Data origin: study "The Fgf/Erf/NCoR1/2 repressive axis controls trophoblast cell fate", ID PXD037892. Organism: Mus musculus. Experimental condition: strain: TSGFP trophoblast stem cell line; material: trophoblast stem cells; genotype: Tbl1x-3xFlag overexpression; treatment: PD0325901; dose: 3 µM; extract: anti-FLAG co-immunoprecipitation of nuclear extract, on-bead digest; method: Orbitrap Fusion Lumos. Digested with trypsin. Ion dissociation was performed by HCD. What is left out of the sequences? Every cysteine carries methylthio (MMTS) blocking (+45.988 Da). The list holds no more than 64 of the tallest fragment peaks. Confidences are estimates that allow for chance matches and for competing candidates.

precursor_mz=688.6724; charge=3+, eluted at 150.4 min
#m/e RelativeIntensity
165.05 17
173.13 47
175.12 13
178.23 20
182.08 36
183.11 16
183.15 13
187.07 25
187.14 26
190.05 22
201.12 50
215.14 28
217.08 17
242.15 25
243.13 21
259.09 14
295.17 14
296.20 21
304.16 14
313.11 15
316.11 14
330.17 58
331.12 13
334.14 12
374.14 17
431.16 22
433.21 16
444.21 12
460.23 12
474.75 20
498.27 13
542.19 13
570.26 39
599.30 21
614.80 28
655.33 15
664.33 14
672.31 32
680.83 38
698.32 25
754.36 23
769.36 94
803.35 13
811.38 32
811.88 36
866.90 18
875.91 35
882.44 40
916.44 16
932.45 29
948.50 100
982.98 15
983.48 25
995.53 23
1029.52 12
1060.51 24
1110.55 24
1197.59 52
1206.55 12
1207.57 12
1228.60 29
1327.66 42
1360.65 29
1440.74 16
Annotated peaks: {"a2+": 173.13, "y1+": 175.12, "b2-H2O+": 183.11, "int TL-CO": 187.14, "b2+": 201.12, "int TL": 215.14, "int LE": 243.13, "int EE": 259.09, "b3-H2O+": 296.20, "y2+": 304.16, "y3+": 433.21, "y8++": 498.27, "y4+": 570.26, "y10++": 599.30, "y11-NH3++": 672.31, "y11++": 680.83, "y5+": 698.32, "y12++": 754.36, "y6+": 769.36, "y13++": 811.38, "y13++ iso1": 811.88, "y14-H2O++": 866.90, "y14++": 875.91, "y7+": 882.44, "y15++": 932.45, "y16++": 982.98, "y16++ iso1": 983.48, "y8+": 995.53, "y9+": 1110.55, "y10+": 1197.59, "y11+": 1360.65}
Peptide candidates:
#1 VTLENFYSN(deam)LIAQHEER (99%)
Modifications: deamidation on N9
Error: -0.3 ppm
Share of listed intensity explained: 55%
Backbone bonds with an ion: 16 of 16
Protein match: Serine/threonine-protein kinase 38 (Stk38, Q91VJ4)
Residues: 25-41
Measured neutral mass: 2062.995 Da
Residues the ladder does not order: none